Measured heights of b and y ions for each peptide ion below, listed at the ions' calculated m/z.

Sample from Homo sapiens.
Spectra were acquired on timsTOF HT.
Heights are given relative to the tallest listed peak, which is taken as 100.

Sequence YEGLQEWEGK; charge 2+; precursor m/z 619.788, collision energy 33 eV
1075.505,24 = y9
1035.442,5 = b8
946.463,100 = y8
906.399,10 = b7
889.441,16 = y7
776.357,35 = y6
720.320,11 = b6
648.299,43 = y5
591.277,15 = b5
519.256,14 = y4
463.219,17 = b4
350.135,33 = b3
333.177,32 = y3
293.113,33 = b2
204.134,15 = y2

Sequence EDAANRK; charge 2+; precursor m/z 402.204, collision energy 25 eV
674.358,32 = y6
657.295,12 = b6
559.331,74 = y5
488.294,100 = y4
417.257,25 = y3
316.114,16 = b3
303.214,12 = y2
245.077,17 = b2

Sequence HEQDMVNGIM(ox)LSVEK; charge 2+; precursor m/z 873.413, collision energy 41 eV
1479.718,34 = y13
1236.633,61 = y11
1171.487,45 = b10
1024.452,75 = b9
1006.524,68 = y9
911.368,94 = b8
892.481,31 = y8
854.346,47 = b7
740.303,97 = b6
722.375,31 = y6
641.235,68 = b5
575.340,82 = y5
510.194,64 = b4
462.256,85 = y4
395.167,78 = b3
375.224,92 = y3
276.155,79 = y2
267.109,100 = b2

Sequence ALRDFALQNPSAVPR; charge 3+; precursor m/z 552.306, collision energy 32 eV
1029.548,62 = b9
915.505,25 = b8
868.464,52 = y8
787.446,48 = b7
740.405,34 = y7
674.362,100 = b6
626.362,33 = y6
603.325,30 = b5
529.309,42 = y5
456.257,26 = b4
442.277,38 = y4
371.240,27 = y3
341.230,20 = b3
313.685,43 = y6^2+
272.172,38 = y2

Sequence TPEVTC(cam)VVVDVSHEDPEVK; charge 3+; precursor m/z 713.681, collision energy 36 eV
1667.758,3 = b15
1611.768,4 = y14
1552.731,4 = b14
1451.738,12 = y13
1423.689,3 = b13
1352.669,7 = y12
1286.630,4 = b12
1253.601,15 = y11
1199.598,4 = b11
1154.532,29 = y10
1100.529,15 = b10
1039.505,17 = y9
1019.494,10 = y18^2+
996.965,7 = b18^2+
985.502,8 = b9
970.967,25 = y17^2+
947.430,13 = b17^2+
940.437,42 = y8
906.446,17 = y16^2+
886.434,18 = b8
882.909,12 = b16^2+
856.912,42 = y15^2+
853.405,42 = y7
834.383,42 = b15^2+
806.388,17 = y14^2+
787.365,24 = b7
776.869,4 = b14^2+
726.372,20 = y13^2+
716.346,21 = y6
712.348,7 = b13^2+
688.297,16 = b6
676.838,28 = y12^2+
627.304,18 = y11^2+
587.304,29 = y5
577.770,10 = y10^2+
528.266,22 = b5
520.256,15 = y9^2+
472.277,100 = y4
470.722,10 = y8^2+
427.219,35 = b4
427.206,8 = y7^2+
375.224,9 = y3
328.150,42 = b3
246.181,17 = y2
199.108,14 = b2

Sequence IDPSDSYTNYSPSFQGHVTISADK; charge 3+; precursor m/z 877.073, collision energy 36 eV
1473.733,27 = y14
1289.648,21 = y12
1258.564,45 = y23^2+
1243.511,62 = b11
1201.051,93 = y22^2+
1156.479,20 = b10
1152.524,49 = y21^2+
1109.008,38 = y20^2+
1055.548,22 = y10
1051.495,61 = y19^2+
1007.979,58 = y18^2+
993.416,23 = b9
927.489,34 = y9
926.447,72 = y17^2+
879.373,27 = b8
875.923,72 = y16^2+
818.902,30 = y15^2+
778.325,50 = b7
737.370,73 = y14^2+
693.854,42 = y13^2+
645.328,100 = y12^2+
634.341,38 = y6
615.262,20 = b6
533.293,56 = y5
528.278,59 = y10^2+
528.230,47 = b5
420.209,64 = y4
413.203,41 = b4
229.118,40 = b2

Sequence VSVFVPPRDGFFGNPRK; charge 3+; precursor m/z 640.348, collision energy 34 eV
1201.636,20 = b11
1193.617,18 = y10
1037.516,18 = y9
922.489,36 = y8
910.484,61 = y16^2+
866.968,29 = y15^2+
817.434,100 = y14^2+
808.915,54 = b15^2+
743.899,51 = y13^2+
718.399,13 = y6
703.367,17 = b13^2+
694.365,73 = y12^2+
645.839,45 = y11^2+
571.331,14 = y5
514.310,24 = y4
433.245,23 = b4
433.238,28 = y7^2+
400.267,49 = y3
286.176,44 = b3

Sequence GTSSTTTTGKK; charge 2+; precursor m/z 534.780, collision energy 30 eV
910.484,71 = y9
823.452,100 = y8
736.420,37 = y7
636.284,43 = b7
635.372,91 = y6
535.236,29 = b6
534.325,53 = y5
433.277,56 = y4
332.229,69 = y3
275.208,37 = y2